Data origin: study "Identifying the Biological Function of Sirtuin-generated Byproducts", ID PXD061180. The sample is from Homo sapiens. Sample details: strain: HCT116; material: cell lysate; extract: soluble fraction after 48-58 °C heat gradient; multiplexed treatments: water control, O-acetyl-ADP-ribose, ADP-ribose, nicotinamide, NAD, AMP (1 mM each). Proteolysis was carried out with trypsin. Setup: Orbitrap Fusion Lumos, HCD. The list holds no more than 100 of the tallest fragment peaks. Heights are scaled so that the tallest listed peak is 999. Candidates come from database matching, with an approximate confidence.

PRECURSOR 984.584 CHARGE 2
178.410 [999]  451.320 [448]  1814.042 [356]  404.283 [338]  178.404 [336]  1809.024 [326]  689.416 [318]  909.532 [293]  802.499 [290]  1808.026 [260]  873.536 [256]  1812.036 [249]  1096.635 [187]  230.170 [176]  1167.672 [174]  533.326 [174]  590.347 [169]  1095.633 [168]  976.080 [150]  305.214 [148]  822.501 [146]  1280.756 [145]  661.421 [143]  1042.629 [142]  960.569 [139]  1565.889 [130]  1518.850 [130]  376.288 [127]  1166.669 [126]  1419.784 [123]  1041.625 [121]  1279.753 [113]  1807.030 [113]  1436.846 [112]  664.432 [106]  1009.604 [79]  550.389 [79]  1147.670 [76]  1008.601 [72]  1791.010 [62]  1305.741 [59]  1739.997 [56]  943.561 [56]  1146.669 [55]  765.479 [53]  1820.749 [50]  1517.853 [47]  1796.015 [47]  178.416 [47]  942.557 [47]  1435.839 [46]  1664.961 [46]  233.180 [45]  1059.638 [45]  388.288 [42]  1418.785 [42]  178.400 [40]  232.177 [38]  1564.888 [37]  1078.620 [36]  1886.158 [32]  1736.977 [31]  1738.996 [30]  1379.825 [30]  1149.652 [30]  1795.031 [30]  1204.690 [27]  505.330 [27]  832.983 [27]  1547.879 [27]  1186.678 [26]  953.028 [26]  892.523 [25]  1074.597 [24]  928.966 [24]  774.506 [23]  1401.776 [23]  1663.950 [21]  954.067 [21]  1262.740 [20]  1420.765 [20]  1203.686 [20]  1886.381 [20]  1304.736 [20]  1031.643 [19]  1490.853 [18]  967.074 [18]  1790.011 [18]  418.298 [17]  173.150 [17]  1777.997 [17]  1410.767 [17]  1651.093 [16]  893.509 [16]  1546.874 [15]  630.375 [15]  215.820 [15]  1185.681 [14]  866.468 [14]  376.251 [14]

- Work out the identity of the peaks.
  y1 (451.320); y2 (550.389); y3 (664.432); y4 (765.479); y5 (822.501); y6 (909.532); y7 (1008.601); y8 (1095.633); y9 (1166.669); y10 (1279.753); y12 (1435.839); y13 (1564.888); b1 (404.283); b2 (533.326); b3 (590.347); b4 (689.416); b5 (802.499); b6 (873.536); b7 (960.569); b8 (1059.638); b9 (1146.669); b10 (1203.686); b11 (1304.736); b12 (1418.785); b13 (1517.853); y9-NH3 (1149.652); y10-NH3 (1262.740); y13-H2O (1546.874); b7-H2O (942.557); b8-H2O (1041.625); b10-H2O (1185.681); a1 (376.288); a2 (505.330); a4 (661.421); a5 (774.506); a8 (1031.643); parent-NH3++ (976.080); tag ion (305.214); y7 iso1 (1009.604); b8-H2O iso1 (1042.629); y8 iso1 (1096.635); b9 iso1 (1147.670); y9 iso1 (1167.672); b10 iso1 (1204.690); y10 iso1 (1280.756); y13-H2O iso1 (1547.879)

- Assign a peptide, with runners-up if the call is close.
  1. (tmtpro)-VEGVLASVSGTNVK(tmtpro) | 99%

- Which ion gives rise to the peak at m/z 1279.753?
  m/z: 1279.753 | Ion: y10 | Description: the last 10 residues (LASVSGTNVK), charge 1+

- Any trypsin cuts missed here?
  No missed sites.

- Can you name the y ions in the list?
  y1, y2, y3, y4, y5, y6, y7, y8, y9, y10, y12 and y13.